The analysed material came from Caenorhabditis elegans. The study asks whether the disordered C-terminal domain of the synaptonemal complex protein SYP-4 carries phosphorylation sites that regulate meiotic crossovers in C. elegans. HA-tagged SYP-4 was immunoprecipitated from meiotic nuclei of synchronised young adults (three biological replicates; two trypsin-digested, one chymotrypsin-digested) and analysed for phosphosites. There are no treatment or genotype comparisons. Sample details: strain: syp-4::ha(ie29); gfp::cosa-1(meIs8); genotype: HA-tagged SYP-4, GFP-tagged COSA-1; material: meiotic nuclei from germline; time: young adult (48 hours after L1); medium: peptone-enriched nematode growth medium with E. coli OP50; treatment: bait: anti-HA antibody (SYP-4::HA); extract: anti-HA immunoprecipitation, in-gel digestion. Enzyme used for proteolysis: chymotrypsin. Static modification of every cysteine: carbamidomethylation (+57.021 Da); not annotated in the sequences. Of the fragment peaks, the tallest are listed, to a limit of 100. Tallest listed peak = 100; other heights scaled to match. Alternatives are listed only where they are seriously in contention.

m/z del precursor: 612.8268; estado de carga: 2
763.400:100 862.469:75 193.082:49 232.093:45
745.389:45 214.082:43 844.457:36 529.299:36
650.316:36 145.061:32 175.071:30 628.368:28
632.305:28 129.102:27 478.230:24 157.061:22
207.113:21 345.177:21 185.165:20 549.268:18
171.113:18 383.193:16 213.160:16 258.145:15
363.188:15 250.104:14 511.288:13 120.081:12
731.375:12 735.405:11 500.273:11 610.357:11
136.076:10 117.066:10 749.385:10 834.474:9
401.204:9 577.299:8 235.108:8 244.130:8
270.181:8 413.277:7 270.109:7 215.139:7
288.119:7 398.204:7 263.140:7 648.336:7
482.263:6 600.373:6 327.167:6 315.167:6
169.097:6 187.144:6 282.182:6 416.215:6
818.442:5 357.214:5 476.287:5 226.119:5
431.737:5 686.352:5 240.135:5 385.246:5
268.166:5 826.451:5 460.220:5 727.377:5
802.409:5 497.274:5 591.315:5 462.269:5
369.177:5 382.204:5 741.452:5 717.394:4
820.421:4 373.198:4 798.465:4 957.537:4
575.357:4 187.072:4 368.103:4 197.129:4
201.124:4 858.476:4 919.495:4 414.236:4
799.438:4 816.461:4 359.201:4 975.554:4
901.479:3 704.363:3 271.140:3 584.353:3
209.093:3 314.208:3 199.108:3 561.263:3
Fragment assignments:
193.082 y2
250.104 y3
363.188 y4
235.108 b2
478.230 b4
549.268 b5
650.316 b6
763.400 b7
382.204 b7 2+
862.469 b8
431.737 b8 2+
975.554 b9
175.071 y2-H2O
232.093 y3-H2O
345.177 y4-H2O
460.220 b4-H2O
632.305 b6-H2O
745.389 b7-H2O
373.198 b7-H2O 2+
844.457 b8-H2O
957.537 b9-H2O
207.113 a2
735.405 a7
834.474 a8
117.066 GS-CO internal
145.061 GS internal
171.113 IG internal
185.165 IV-CO internal
187.072 DA internal
187.144 TI-CO internal
197.129 TI-H2O internal
213.160 IV internal
215.139 TI internal
240.135 IGS-H2O internal
244.130 KD internal
258.145 IGS internal
270.109 DAT-H2O internal
270.181 VIG internal
288.119 DAT internal
314.208 TIV internal
315.167 KDA internal
357.214 VIGS internal
385.246 ATIV internal
401.204 DATI internal
416.215 KDAT internal
120.081 Imm-F
Peptide: SFKDATIVIGSS
Probability correct: 60%
Close rivals: SFDKATIVIGSS 35%
Measured neutral mass: 1223.639 Da